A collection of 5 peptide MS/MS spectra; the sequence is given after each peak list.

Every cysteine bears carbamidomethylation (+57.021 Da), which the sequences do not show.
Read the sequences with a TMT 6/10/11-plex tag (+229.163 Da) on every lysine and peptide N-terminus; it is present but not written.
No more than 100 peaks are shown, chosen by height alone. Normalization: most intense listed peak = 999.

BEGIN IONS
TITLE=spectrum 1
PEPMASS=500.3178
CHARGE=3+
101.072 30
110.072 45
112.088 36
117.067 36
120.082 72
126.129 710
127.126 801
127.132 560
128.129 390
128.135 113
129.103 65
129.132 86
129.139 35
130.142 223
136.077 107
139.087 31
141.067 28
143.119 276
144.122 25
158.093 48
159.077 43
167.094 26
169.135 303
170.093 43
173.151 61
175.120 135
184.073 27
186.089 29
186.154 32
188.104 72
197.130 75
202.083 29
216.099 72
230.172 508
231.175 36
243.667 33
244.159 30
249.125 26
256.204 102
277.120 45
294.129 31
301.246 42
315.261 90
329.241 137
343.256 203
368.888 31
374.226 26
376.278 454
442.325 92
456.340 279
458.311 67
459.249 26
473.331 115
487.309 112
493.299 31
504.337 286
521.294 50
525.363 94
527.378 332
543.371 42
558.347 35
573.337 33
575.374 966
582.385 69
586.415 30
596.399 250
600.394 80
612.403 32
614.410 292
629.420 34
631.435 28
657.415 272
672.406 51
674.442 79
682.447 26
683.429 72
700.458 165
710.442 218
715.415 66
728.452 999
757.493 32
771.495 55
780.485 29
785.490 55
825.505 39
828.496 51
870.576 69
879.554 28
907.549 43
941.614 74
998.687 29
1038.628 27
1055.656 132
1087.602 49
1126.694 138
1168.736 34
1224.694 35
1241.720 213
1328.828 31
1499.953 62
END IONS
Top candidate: ILASNPVAQK [confident]
Precursor neutral mass: 1497.932 Da
Marked peaks: 728.452: b5; 575.374: y3; 127.126: reporter ion; 126.129: reporter ion; 127.132: reporter ion; 230.172: whole tag; 376.278: y1; 128.129: reporter ion; 527.378: b3; 169.135: internal PV-CO; 614.410: b4; 504.337: y2; 456.340: b2; 657.415: y4-NH3; 596.399: b4-H2O; 130.142: reporter ion; 710.442: b5-H2O; 343.256: b1; 700.458: a5; 128.135: reporter ion; 487.309: y2-NH3; 315.261: a1; 129.132: reporter ion; 674.442: y4; 197.130: internal PV; 771.495: y5; 907.549: b7-NH3; 159.077: internal AS; 825.505: b6; 231.175: whole tag 13C; 129.139: reporter ion; 558.347: y3-NH3; 586.415: a4; 101.072: imm. Q; 244.159: y2-NH3 2+; 202.083: internal SN; 141.067: internal AS-H2O; 184.073: internal SN-H2O

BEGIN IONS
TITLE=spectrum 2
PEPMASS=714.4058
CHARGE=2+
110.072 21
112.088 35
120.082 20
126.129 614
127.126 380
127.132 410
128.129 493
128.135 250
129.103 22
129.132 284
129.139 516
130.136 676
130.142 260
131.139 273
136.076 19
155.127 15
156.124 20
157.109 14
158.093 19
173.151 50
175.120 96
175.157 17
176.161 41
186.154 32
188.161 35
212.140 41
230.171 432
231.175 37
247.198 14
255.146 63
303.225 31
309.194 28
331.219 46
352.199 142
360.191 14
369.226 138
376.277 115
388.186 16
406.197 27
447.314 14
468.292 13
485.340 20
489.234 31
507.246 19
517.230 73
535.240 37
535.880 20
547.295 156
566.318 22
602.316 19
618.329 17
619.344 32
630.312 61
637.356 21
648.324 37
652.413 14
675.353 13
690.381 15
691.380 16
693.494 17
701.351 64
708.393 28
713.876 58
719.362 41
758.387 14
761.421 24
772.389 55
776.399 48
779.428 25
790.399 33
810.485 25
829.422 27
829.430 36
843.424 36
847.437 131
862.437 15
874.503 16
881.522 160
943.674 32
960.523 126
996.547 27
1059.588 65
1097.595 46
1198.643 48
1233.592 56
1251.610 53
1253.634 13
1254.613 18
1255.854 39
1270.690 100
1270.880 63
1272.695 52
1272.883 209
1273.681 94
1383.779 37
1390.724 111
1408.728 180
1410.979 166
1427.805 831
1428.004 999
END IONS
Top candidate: TTDAGTAIVPPR [confident]
Precursor neutral mass: 1426.797 Da
Marked peaks: 1427.805: parent; 130.136: reporter ion; 126.129: reporter ion; 129.139: reporter ion; 128.129: reporter ion; 230.171: whole tag; 127.132: reporter ion; 127.126: reporter ion; 129.132: reporter ion; 131.139: reporter ion; 130.142: reporter ion; 128.135: reporter ion; 881.522: y9; 547.295: b3; 352.199: y3-NH3; 369.226: y3; 847.437: b7; 960.523: b8; 175.120: y1; 1059.588: b9; 255.146: y2-NH3; 776.399: b6; 331.219: b1; 1097.595: y11; 231.175: whole tag 13C; 112.088: imm. R-NH3; 303.225: a1; 996.547: y10; 829.422: b7-H2O; 810.485: y8; 158.093: y1-NH3; 618.329: b4; 157.109: y1-H2O; 652.413: y6; 758.387: b6-H2O; 468.292: y4; 675.353: b5

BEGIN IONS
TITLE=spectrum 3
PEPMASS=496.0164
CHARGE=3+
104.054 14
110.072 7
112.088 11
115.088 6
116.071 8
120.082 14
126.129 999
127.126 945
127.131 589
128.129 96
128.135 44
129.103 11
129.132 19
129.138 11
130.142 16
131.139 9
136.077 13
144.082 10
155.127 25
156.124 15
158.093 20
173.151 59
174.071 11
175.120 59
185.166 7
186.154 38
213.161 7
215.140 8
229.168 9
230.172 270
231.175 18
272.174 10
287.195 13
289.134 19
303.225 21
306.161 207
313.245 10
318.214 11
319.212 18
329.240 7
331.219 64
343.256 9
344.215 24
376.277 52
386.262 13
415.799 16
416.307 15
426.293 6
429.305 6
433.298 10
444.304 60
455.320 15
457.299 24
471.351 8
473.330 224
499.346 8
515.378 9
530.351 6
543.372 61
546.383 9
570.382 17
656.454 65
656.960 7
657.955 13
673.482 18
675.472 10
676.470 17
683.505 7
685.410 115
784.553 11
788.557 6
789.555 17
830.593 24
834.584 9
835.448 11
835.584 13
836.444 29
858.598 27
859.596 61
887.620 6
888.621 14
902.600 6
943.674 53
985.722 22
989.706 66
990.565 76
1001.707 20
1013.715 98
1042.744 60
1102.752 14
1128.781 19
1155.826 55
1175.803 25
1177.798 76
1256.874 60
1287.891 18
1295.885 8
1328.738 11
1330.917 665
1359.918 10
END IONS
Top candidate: TIVLKPK [confident]
Precursor neutral mass: 1485.027 Da
Marked peaks: 126.129: reporter ion; 127.126: reporter ion; 127.131: reporter ion; 230.172: whole tag; 473.330: y2; 1013.715: b5; 128.129: reporter ion; 656.454: b4; 331.219: b1; 543.372: b3; 1042.744: y5; 444.304: b2; 1155.826: y6; 943.674: y4; 376.277: y1; 128.135: reporter ion; 830.593: y3; 985.722: a5; 303.225: a1; 129.132: reporter ion; 231.175: whole tag 13C; 130.142: reporter ion; 415.799: y3 2+; 416.307: a2; 455.320: y2-H2O; 129.138: reporter ion; 515.378: a3; 131.139: reporter ion; 683.505: internal IVLK; 426.293: b2-H2O

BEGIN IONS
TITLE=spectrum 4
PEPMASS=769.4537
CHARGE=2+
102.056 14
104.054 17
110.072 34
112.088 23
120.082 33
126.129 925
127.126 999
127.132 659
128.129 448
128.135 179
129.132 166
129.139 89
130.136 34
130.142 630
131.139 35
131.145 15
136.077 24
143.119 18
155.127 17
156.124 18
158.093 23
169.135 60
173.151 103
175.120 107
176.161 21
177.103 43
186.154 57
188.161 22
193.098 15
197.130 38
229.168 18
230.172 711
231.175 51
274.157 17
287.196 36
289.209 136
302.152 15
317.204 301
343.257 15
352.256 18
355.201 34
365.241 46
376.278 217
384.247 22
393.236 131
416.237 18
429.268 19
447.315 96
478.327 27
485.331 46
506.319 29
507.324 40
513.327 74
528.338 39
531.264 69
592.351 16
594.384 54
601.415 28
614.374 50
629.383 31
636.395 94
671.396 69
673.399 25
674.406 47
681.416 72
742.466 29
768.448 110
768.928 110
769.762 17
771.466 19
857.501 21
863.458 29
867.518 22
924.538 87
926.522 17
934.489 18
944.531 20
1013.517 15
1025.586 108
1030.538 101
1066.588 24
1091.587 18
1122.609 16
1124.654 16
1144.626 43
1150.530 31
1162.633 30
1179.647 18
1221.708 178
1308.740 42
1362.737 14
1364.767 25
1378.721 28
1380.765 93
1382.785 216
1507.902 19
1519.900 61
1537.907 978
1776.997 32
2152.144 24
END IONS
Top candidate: SPVTGVSSFAK [confident]
Precursor neutral mass: 1536.893 Da
Marked peaks: 127.126: reporter ion; 1537.907: parent; 126.129: reporter ion; 230.172: whole tag; 127.132: reporter ion; 130.142: reporter ion; 128.129: reporter ion; 317.204: b1; 376.278: y1; 128.135: reporter ion; 1221.708: y10; 129.132: reporter ion; 289.209: a1; 1025.586: y8; 447.315: y2; 129.139: reporter ion; 924.538: y7; 513.327: b3; 681.416: y4; 671.396: b5; 594.384: y3; 231.175: whole tag 13C; 614.374: b4; 485.331: a3; 1144.626: b10-H2O; 131.139: reporter ion; 355.201: internal PVTG; 130.136: reporter ion; 120.082: imm. F; 1162.633: b10; 867.518: y6; 857.501: b7; 944.531: b8; 926.522: b8-H2O; 1124.654: y9; 131.145: reporter ion

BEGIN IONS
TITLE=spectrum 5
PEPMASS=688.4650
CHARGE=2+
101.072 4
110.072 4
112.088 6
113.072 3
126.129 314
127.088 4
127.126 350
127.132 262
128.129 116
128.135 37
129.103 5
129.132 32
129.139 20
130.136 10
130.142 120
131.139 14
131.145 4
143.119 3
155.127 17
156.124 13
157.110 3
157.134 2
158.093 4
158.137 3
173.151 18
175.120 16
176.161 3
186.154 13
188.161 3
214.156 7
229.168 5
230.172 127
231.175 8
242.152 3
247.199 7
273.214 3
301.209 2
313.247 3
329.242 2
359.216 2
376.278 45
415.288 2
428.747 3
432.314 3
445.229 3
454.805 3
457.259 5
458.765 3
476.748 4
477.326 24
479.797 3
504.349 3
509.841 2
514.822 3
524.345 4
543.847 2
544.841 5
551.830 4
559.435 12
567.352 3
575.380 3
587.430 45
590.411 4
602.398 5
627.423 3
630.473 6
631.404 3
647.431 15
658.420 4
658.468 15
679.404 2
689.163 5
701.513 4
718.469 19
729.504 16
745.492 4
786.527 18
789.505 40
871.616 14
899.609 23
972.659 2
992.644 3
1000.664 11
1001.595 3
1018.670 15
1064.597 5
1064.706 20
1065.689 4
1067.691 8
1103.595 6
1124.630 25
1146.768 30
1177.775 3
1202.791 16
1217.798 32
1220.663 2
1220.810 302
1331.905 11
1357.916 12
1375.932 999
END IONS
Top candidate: KAAGITK [fairly confident]
Precursor neutral mass: 1374.915 Da
Marked peaks: 1375.932: parent; 127.126: reporter ion; 126.129: reporter ion; 127.132: reporter ion; 230.172: whole tag; 130.142: reporter ion; 128.129: reporter ion; 587.430: b1; 376.278: y1; 789.505: y6; 128.135: reporter ion; 129.132: reporter ion; 477.326: y2; 899.609: b5; 129.139: reporter ion; 718.469: y5; 786.527: b4; 729.504: b3; 647.431: y4; 658.468: b2; 871.616: a5; 131.139: reporter ion; 559.435: a1; 1000.664: b6; 130.136: reporter ion; 231.175: whole tag 13C; 630.473: a2; 701.513: a3; 131.145: reporter ion; 590.411: y3; 972.659: a6

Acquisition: The biological material was derived from Cupriavidus necator H16. Cells lysed in urea or heated over a 30–100 °C gradient then lysed; tryptic digestion, TMT-10plex labelling for thermal profiling; nano-LC C18, 300 min gradient; Q Exactive positive mode, top-12 DDA HCD; MaxQuant search. Cleaved with trypsin. Acquired on Q Exactive. Note that fragments of known charge are reported as if singly charged.